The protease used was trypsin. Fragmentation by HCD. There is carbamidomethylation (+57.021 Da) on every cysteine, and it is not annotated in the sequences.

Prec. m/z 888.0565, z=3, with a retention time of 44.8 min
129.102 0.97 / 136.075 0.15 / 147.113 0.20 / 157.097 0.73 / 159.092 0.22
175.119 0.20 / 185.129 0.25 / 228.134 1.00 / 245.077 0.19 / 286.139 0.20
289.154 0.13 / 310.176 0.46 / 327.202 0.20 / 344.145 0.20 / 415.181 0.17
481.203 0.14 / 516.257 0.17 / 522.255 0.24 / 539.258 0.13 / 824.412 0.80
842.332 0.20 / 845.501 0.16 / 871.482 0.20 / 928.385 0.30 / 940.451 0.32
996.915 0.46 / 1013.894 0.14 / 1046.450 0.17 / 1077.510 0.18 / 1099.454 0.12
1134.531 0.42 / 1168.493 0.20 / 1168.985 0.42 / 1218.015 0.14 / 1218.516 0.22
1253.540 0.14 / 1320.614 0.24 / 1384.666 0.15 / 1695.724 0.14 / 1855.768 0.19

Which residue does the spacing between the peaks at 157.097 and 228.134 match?
Gap of 71.037 observed, consistent with residue mass 71.037 for alanine (A).

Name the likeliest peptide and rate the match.
1. [Carbamyl]-IAVDEVHCCSQWGHDFRPDYK: 0.99

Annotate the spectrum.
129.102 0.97 [a1] / 136.075 0.15 [Imm-Y] / 147.113 0.20 [y1] / 157.097 0.73 [b1] / 159.092 0.22 [Imm-W]
175.119 0.20 [n/a] / 185.129 0.25 [n/a] / 228.134 1.00 [b2] / 245.077 0.19 [internal DE] / 286.139 0.20 [internal AVD]
289.154 0.13 [n/a] / 310.176 0.46 [y2] / 327.202 0.20 [b3] / 344.145 0.20 [internal VDE] / 415.181 0.17 [internal AVDE]
481.203 0.14 [internal DEVH] / 516.257 0.17 [internal DFRP] / 522.255 0.24 [y4] / 539.258 0.13 [y8 2+] / 824.412 0.80 [n/a]
842.332 0.20 [n/a] / 845.501 0.16 [n/a] / 871.482 0.20 [n/a] / 928.385 0.30 [y14 2+] / 940.451 0.32 [y7]
996.915 0.46 [y15 2+] / 1013.894 0.14 [n/a] / 1046.450 0.17 [y16 2+] / 1077.510 0.18 [y8] / 1099.454 0.12 [n/a]
1134.531 0.42 [y9] / 1168.493 0.20 [y18 2+] / 1168.985 0.42 [y18 2+ isotope] / 1218.015 0.14 [y19 2+] / 1218.516 0.22 [y19 2+ isotope]
1253.540 0.14 [y20 2+] / 1320.614 0.24 [y10] / 1384.666 0.15 [n/a] / 1695.724 0.14 [y13] / 1855.768 0.19 [y14]

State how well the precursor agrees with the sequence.
The mass error is -0.5 ppm, as the calculated m/z is 888.0569.